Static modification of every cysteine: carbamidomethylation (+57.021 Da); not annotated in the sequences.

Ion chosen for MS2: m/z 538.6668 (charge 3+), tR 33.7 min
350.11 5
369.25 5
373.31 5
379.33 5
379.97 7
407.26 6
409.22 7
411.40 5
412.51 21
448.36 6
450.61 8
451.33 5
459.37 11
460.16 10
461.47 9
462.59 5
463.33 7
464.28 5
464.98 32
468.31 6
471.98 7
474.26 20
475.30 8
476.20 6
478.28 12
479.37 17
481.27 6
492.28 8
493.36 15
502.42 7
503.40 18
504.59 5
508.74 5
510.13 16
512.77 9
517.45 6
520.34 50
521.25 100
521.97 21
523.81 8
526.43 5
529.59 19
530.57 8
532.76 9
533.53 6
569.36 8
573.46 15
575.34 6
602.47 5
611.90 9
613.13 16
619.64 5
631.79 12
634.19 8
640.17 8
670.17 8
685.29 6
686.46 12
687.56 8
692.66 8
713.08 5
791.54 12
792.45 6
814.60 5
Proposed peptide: RELPPVVHLLTLAR
Assignment confidence: good
Modified residues: none | Elemental formula: C74H128N22O18 | Share of listed intensity explained: 33% | Bond coverage: 3 of 13 | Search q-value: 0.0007 | Protein match: Alpha-mannosidase (MAN2B1, A0A3Q2L4I6) | Taxon: Equus caballus | Neutral mass: 1612.979 Da | Order not fixed by the main ion series: R1-V7, L10-R14
Ions assigned:
- y7 2+, 412.51
- b8 2+, 464.98
- b4-H2O, 478.28
- b4-NH3, 479.37
- b9 2+, 521.25
- precursor-H2O 3+, 532.76
- y5, 573.46
- y6, 686.46
- b7, 791.54
- b7 isotope, 792.45

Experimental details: Sample species: Equus caballus. Protein digestion was performed with trypsin. Spectra from Orbitrap Fusion. The fragment scans are low resolution (about ±0.5 m/z).